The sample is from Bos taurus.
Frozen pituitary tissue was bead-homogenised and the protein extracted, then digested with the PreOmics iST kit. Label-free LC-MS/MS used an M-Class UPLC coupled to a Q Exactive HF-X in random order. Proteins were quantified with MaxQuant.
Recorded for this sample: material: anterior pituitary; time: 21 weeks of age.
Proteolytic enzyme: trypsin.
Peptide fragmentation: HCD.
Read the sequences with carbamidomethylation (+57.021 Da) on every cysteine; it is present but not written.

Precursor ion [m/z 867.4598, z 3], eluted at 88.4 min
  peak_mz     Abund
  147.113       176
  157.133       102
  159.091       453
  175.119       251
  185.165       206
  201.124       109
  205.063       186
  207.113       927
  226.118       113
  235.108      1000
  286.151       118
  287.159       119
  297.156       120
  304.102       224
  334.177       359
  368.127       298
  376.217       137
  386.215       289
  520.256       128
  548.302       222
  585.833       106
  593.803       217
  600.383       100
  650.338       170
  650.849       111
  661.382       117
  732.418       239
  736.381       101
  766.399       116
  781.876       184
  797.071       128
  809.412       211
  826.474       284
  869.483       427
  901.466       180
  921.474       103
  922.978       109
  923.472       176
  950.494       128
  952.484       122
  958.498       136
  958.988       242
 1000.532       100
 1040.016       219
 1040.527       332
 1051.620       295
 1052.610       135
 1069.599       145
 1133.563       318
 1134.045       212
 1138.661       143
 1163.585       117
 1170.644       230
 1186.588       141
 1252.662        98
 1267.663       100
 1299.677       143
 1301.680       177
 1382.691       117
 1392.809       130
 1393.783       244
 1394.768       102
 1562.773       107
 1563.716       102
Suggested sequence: VIHD[Dehydrated]HFGIVEGLMTTVHAITATQK (confidence 75%)
Measured neutral mass: 2599.358 Da
Fragment assignments:
147.113 y1 +K
376.217 y3 +TQ
548.302 y5 +TA
661.382 y6 +I
732.418 y7 +A
869.483 y8 +H
1069.599 y10 +TV
1170.644 y11 +T
585.833 y11^2+
1301.680 y12 +M
901.466 b8
1000.532 b9 +V
1186.588 b11 +EG
593.803 b11^2+
1299.677 b12 +L
650.338 b12^2+
766.399 b14^2+ +MT
1163.585 b22^2+
185.165 a2